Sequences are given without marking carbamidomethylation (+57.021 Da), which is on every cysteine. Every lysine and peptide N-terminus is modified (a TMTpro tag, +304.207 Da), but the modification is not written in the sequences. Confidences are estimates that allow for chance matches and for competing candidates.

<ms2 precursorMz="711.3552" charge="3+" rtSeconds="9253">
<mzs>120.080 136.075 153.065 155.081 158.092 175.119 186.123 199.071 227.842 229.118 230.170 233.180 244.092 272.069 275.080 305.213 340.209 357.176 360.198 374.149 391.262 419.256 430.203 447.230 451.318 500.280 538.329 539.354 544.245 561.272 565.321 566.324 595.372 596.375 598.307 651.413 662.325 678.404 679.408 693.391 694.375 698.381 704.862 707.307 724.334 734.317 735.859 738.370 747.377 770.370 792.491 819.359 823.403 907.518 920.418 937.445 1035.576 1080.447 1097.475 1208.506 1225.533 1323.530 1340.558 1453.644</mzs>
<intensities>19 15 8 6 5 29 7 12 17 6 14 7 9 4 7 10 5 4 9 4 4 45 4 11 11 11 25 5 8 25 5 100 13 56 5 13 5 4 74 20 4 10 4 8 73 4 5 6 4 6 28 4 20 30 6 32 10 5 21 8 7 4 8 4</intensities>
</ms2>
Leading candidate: NFILDQCNVYNSGQR (confidence 99%)
PTMs: only the fixed ones; Calculated monoisotopic mass: 2131.0441 Da; Intensity explained: 73%; Bond coverage: 13 of 14; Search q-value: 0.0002; From protein: Heterogeneous nuclear ribonucleoprotein U-like protein 2 (HNRNPUL2, Q1KMD3); Taxon: Homo sapiens; Measured neutral mass: 2131.044 Da
Labelled peaks: 120.080 = immonium F, 136.075 = immonium Y, 158.092 = y1-NH3, 175.119 = y1, 229.118 = int. LD, 244.092 = int. DQ, 275.080 = int. CN, 305.213 = tag ion, 357.176 = int. LDQ, 360.198 = y3, 374.149 = int. CNV, 391.262 = a1, 419.256 = b1, 430.203 = y4-NH3, 447.230 = y4, 538.329 = a2, 544.245 = y5-NH3, 561.272 = y5, 566.324 = b2, 651.413 = a3, 679.408 = b3, 707.307 = y6-NH3, 724.334 = y6, 792.491 = b4, 823.403 = y7, 907.518 = b5, 920.418 = y8-NH3, 937.445 = y8, 1035.576 = b6, 1080.447 = y9-NH3, 1097.475 = y9, 1208.506 = y10-NH3, 1225.533 = y10, 1323.530 = y11-NH3, 1340.558 = y11, 1453.644 = y12

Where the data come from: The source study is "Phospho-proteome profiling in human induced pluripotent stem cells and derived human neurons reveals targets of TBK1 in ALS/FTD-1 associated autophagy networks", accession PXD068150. The sample is from Homo sapiens. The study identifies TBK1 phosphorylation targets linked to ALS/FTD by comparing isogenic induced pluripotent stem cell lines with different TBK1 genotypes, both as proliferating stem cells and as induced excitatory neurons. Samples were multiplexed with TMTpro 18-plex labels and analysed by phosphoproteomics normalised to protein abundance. Conditions of this sample: method: TMTpro 18-plex, Orbitrap HCD MS2. The enzyme used for digestion was trypsin. Which fragmentation method? HCD.